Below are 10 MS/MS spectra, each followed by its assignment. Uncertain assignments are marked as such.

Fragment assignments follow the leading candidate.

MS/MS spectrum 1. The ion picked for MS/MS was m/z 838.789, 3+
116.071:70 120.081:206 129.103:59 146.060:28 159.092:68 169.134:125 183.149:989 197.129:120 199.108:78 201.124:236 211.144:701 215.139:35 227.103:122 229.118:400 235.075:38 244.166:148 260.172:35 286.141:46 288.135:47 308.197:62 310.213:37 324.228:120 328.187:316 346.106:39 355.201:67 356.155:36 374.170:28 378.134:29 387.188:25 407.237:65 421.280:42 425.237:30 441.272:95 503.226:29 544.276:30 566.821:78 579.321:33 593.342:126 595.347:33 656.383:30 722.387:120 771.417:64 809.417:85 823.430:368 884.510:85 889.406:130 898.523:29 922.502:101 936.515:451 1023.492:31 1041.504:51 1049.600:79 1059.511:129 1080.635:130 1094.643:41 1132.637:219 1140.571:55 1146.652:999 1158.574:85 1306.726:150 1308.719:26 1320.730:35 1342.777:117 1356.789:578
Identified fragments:
1146.65 → y10
1356.79 → y12
936.52 → y8
823.43 → y7
120.08 → F immonium
889.41 → b8
1059.51 → b10
593.34 → y5
722.39 → y6
324.23 → int. LPI
1158.57 → b11
1049.60 → y9
159.09 → W immonium
407.24 → y3
308.20 → int. PLP
1140.57 → b11-H2O
1041.50 → b10-H2O
288.14 → b2
286.14 → int. DLG
421.28 → int. PLPI
310.21 → int. VPL
260.17 → y2
503.23 → b4
374.17 → int. SQSA
387.19 → int. SALD
Putative peptide: WTSQSALDLGVPLPIITESVFAR(me)
Certainty: 85%
Runners-up: nothing close
Modifications: methylation on R23
Calculated mass: 2513.3530 Da
Bond coverage: 13 of 22
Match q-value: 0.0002
Neutral mass: 2513.345 Da
Stretches of unproven order: W1-T2, S3-Q4, S5-D8, L9-G10, P12-L13, S19-V20, A22-R23

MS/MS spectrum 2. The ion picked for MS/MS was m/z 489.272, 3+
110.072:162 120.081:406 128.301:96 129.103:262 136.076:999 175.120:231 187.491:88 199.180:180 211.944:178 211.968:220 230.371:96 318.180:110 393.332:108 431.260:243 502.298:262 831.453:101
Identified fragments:
502.30 → y4
431.26 → y3
175.12 → y1
110.07 → H immonium
318.18 → y2
831.45 → y7
Putative peptide: DGLVHISELALE(me)R
Certainty: 40%
Runners-up: nothing close
Neutral mass: 1464.794 Da

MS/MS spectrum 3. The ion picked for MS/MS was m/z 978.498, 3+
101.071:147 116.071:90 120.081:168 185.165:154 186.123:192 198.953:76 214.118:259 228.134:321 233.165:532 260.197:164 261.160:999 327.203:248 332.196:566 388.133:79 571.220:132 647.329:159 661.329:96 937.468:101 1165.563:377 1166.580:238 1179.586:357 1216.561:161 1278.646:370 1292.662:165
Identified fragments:
261.16 → b2
332.20 → b3
233.17 → a2
1179.59 → y10
228.13 → int. QV
214.12 → int. NV
327.20 → int. VIN
186.12 → int. NV-CO
120.08 → F immonium
1292.66 → y11
260.20 → y2
1216.56 → b11
101.07 → Q immonium
661.33 → y5
Putative peptide: IFAPTDQEGEQVINVIGNAYIE(me)EEIK
Certainty: 10%
Runners-up: IFAPTDQEGEQVINVIGNAYIEE(me)EIK (confidence 10%); IFAPTDQEGEQVINVIGNAYIEEE(me)IK (confidence 10%)
The site of the modification is ambiguous.
Neutral mass: 2932.472 Da

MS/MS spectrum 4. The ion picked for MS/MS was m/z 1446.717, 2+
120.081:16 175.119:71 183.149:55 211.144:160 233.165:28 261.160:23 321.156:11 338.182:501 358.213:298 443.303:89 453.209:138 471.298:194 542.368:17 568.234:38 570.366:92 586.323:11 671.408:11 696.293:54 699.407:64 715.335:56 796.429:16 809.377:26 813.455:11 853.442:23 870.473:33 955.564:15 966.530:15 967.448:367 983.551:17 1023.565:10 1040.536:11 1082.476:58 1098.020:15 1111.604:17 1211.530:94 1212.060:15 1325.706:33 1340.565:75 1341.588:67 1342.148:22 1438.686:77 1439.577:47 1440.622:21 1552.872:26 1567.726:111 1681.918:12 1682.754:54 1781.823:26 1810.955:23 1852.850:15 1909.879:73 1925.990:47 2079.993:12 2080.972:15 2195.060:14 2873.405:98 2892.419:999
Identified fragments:
2892.42 → p
338.18 → y2
967.45 → y8
358.21 → b3
471.30 → b4
211.14 → b2
453.21 → y3
1567.73 → y13
1211.53 → y10
570.37 → b5
443.30 → a4
1340.57 → y11
1909.88 → y17
175.12 → y1
699.41 → b6
1082.48 → y9
183.15 → a2
1682.75 → y14
696.29 → y5
1925.99 → b18
568.23 → y4
1325.71 → b13
870.47 → b8
233.17 → int. LF-CO
1781.82 → y15
809.38 → y6
1552.87 → b15
261.16 → int. LF
853.44 → b8-NH3
1810.96 → b17
983.55 → b9
542.37 → a5
1111.60 → b11
796.43 → b7-NH3
120.08 → F immonium
955.56 → a9
1852.85 → y16
966.53 → b9-NH3
2079.99 → y19
1681.92 → b16
321.16 → y2-NH3
813.46 → b7
Putative peptide: PLFIVENGLGAVDKVEEDGTIQDDYR
Certainty: 99%
Runners-up: nothing close
Modifications: none
Calculated mass: 2891.4189 Da
Bond coverage: 22 of 25
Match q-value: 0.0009
Neutral mass: 2891.419 Da
Stretches of unproven order: P1-L2, K14-V15, G19-T20

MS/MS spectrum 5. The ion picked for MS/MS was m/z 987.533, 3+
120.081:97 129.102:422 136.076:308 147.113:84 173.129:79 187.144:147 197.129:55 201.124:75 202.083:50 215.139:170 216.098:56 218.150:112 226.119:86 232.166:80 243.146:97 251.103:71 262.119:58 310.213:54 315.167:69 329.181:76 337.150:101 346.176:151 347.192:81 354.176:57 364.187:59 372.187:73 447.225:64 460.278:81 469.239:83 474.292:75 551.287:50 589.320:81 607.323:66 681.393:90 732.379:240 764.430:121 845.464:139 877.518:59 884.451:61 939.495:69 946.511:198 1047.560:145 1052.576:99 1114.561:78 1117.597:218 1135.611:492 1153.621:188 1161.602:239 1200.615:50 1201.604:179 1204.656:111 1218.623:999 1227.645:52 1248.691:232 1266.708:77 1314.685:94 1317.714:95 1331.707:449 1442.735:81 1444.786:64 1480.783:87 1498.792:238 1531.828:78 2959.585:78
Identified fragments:
1218.62 → y11
1135.61 → b11-H2O
1331.71 → y12
129.10 → y1-H2O
136.08 → Y immonium
732.38 → y6
1161.60 → y10
1498.79 → b14-H2O
1248.69 → b12-H2O
946.51 → y8
1153.62 → b11
1201.60 → y11-NH3
215.14 → int. LT
346.18 → int. IYS-H2O
187.14 → int. LT-CO
1047.56 → y9
845.46 → y7
218.15 → y2
1052.58 → b10
243.15 → int. NK
1314.69 → y12-NH3
226.12 → b4-H2O^2+
147.11 → y1
469.24 → b4
460.28 → y4
347.19 → y3
589.32 → y5
1531.83 → y14
1266.71 → b12
329.18 → y3-H2O
201.12 → y2-NH3
372.19 → b3
251.10 → int. YS
315.17 → int. SNL
939.50 → b9
607.32 → b6-H2O
1444.79 → y13
364.19 → int. IYS
354.18 → b3-H2O
216.10 → a2
197.13 → int. LT-H2O
1200.62 → y11-H2O
202.08 → int. SN
Putative peptide: ENKPGVSNLLTIYSILGNTTIE(me)ELEAK
Certainty: 85%
Runners-up: nothing close
Modifications: methylation on E22
Calculated mass: 2959.5754 Da
Bond coverage: 20 of 26
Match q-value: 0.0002
Neutral mass: 2959.577 Da
Stretches of unproven order: E1-K3, G5-L9

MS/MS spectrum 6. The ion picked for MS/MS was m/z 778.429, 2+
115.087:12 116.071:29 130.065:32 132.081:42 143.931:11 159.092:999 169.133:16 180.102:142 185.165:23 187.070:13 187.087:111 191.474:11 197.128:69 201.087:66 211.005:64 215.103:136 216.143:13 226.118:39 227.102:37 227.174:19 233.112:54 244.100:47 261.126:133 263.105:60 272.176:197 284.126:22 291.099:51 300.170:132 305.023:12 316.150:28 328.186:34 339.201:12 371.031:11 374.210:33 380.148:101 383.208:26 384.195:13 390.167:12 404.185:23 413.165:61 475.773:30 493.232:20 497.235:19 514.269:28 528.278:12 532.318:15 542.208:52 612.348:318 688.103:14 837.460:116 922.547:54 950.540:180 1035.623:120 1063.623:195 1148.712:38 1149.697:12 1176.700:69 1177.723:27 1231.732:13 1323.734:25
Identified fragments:
612.35 → b5
1063.62 → b9
950.54 → b8
215.10 → y2-H2O
1035.62 → a9
837.46 → b7
380.15 → y3
1176.70 → b10
922.55 → a8
233.11 → y2
1148.71 → a10
374.21 → int. ILM(ox)
475.77 → b8^2+
316.15 → y3-CH4SO
1323.73 → b11
404.19 → int. LM(ox)E(me)
493.23 → y4
532.32 → b9^2+
339.20 → int. PQL
Putative peptide: RLLNDPQLILM(ox)E(me)A
Certainty: 90%
Runners-up: nothing close
Modifications: oxidation on M11 and methylation on E12
Calculated mass: 1554.8440 Da
Bond coverage: 6 of 12
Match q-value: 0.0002
Neutral mass: 1554.843 Da
Stretches of unproven order: R1-D5, P6-Q7, E12-A13

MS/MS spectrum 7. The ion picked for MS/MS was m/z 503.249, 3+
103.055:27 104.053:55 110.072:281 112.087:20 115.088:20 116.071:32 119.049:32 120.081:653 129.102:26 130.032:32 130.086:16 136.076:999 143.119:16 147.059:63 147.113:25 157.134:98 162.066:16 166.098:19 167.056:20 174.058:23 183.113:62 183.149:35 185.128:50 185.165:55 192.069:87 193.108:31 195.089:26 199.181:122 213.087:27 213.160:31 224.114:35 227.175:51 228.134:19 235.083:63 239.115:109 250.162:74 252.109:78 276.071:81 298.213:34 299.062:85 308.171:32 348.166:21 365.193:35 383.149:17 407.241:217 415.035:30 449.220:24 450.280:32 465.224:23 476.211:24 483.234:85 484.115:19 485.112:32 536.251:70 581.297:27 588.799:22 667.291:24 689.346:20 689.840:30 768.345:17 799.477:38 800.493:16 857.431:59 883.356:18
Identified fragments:
157.13 → a2
536.25 → y4
104.05 → M immonium
185.13 → b2
298.21 → b3
449.22 → y3
667.29 → y5
112.09 → R-NH3 immonium
883.36 → y7
768.35 → y6
Putative peptide: AILVMPDTMSME(me)R
Certainty: 35%
Runners-up: nothing close
Neutral mass: 1506.725 Da

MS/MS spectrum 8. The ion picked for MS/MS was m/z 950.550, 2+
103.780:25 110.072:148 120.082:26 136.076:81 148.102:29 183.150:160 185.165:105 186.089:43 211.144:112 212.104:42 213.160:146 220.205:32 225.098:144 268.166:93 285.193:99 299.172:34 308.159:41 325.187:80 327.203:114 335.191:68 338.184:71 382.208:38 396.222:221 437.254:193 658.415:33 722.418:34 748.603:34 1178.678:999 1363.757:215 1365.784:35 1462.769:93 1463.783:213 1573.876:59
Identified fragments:
1178.68 → y12
396.22 → int. PLGQ
1363.76 → y14
183.15 → int. PL-CO
213.16 → b2
327.20 → b3
211.14 → int. PL
185.17 → a2
268.17 → int. PLG
325.19 → int. NPL
335.19 → y3
1573.88 → y16
186.09 → int. GQ
212.10 → int. NP
382.21 → int. NPLG
722.42 → b7
299.17 → int. LGQ
658.42 → y6
Putative peptide: IVNPLGQPVD(-h2o)GLGPILTSK
Certainty: 35%
Runners-up: nothing close
Neutral mass: 1899.085 Da

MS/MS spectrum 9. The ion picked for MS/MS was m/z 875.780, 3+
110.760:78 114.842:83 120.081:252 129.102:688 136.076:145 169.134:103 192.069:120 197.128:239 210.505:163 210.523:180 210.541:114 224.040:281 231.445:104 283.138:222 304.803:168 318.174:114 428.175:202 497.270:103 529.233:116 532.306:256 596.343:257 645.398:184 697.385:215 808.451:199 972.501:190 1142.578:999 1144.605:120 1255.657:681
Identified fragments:
1142.58 → y9
1255.66 → y10
596.34 → b6
532.31 → y4
197.13 → int. PV
283.14 → b3-H2O
697.39 → b7
428.18 → int. PSQD
808.45 → y6
645.40 → y5
136.08 → Y immonium
318.17 → y2
169.13 → int. PV-CO
497.27 → b5
Putative peptide: DGKPVVTPSQDM(ox)VLGNYYLTLE(me)R
Certainty: 35%
Runners-up: nothing close
Neutral mass: 2624.318 Da

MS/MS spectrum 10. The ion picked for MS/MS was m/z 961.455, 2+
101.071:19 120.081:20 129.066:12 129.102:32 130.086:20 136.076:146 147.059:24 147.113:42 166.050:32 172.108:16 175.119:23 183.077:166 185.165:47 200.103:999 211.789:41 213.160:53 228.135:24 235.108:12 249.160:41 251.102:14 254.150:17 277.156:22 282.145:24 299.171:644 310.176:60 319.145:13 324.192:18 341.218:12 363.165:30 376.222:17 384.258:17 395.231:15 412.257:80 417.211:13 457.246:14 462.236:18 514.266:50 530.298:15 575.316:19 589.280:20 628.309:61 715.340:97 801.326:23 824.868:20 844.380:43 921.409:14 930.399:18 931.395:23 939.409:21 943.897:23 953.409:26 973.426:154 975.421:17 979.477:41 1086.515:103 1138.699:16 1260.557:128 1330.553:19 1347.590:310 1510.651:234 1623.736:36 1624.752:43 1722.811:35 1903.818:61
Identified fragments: no assignments
Putative peptide: unknown
Neutral mass: 1920.895 Da

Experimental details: The sample under study is from Bacillus subtilis subsp. subtilis str. 168. Enzymatic digestion was performed using trypsin. Data acquired on Q Exactive.